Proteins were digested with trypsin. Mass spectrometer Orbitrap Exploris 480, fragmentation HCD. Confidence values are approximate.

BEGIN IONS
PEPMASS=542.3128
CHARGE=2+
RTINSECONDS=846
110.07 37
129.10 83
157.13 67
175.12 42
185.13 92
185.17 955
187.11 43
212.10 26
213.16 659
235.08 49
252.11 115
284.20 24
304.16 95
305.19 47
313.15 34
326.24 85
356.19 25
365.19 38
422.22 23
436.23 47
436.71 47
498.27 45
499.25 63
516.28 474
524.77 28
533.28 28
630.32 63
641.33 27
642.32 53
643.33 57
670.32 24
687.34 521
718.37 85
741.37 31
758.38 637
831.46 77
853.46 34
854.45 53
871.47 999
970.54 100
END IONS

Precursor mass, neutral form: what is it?
Taking the proton mass 1.00728 off the m/z and then multiplying by 2 gives 1082.611 Da.

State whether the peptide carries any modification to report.
No, none.

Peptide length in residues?
11 residues in total.

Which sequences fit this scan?
IVLAGNPNTGK
Chance of being right: 0.99
Other possibilities: n/a

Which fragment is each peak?
305.19 is y3, 516.28 is y5, 630.32 is y6, 687.34 is y7, 758.38 is y8, 871.47 is y9, 436.23 is y9++, 970.54 is y10, 213.16 is b2, 326.24 is b3, 129.10 is y1-H2O, 187.11 is y2-NH3, 498.27 is y5-H2O, 499.25 is y5-NH3, 670.32 is y7-NH3, 853.46 is y9-H2O, 854.45 is y9-NH3, 185.17 is a2, 157.13 is internal-LA-CO, 185.13 is internal-LA, 212.10 is internal-NP, 284.20 is internal-VLA, 313.15 is internal-PNT, 356.19 is internal-LAGN